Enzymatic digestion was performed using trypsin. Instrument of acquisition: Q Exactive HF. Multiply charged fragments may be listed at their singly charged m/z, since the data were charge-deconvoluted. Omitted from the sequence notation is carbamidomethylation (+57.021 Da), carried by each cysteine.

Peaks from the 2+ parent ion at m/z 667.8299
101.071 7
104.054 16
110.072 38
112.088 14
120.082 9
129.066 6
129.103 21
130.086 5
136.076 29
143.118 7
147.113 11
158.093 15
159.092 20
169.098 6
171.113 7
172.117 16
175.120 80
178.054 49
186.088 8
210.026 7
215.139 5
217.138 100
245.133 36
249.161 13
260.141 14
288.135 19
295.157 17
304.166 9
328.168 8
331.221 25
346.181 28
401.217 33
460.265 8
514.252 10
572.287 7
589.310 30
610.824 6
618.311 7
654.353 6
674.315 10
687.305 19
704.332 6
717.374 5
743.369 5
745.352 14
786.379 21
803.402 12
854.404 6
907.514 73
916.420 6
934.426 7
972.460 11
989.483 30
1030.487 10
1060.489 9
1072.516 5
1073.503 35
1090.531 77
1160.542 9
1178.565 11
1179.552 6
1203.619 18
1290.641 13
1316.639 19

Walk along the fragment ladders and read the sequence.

Neutral mass 1333.645 Da (precursor m/z 667.8299, 2+).

We read the y series from the C-terminus, starting from water plus a proton (19.018):
y1 175.120: +156.102 = R
y2 331.221: +156.101 = R
y3 460.265: +129.044 = E
y4 589.310: +129.045 = E
y5 704.332: +115.022 = D
y6 803.402: +99.070 = V
y7 989.483: +186.081 = W
y8 1090.531: +101.048 = T
y9 1203.619: +113.088 = L/I
Remainder from the last y ion to MH+: 131.03 = M

Reading from the N-terminal end, the b series starts at a proton (1.007):
b2 245.133: +244.126 = a mass that would fit F + P, or L/I + M
b3 346.181: +101.048 = T
b 1160.542: +814.361 = unidentified residues
Gap between the last b ion and the whole peptide (MH+, less water): 156.10 = R

The peptide matched here is MITWVDEERR; its mass is calculated as 1333.645 Da. These steps cannot tell L from I.

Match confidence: very strong
Assigned peaks:
- 104.054: imm. M
- 112.088: imm. R-17
- 158.093: y1-17
- 159.092: imm. W
- 175.120: y1
- 215.139: internal IT
- 217.138: a2
- 245.133: b2
- 260.141: internal TW-28
- 288.135: internal TW
- 328.168: b3-18
- 331.221: y2
- 346.181: b3
- 401.217: internal ITW
- 460.265: y3
- 514.252: b4-18
- 572.287: y4-17
- 589.310: y4
- 687.305: y5-17
- 704.332: y5
- 786.379: y6-17
- 803.402: y6
- 972.460: y7-17
- 989.483: y7
- 1072.516: y8-18
- 1073.503: y8-17
- 1090.531: y8
- 1160.542: b9
- 1203.619: y9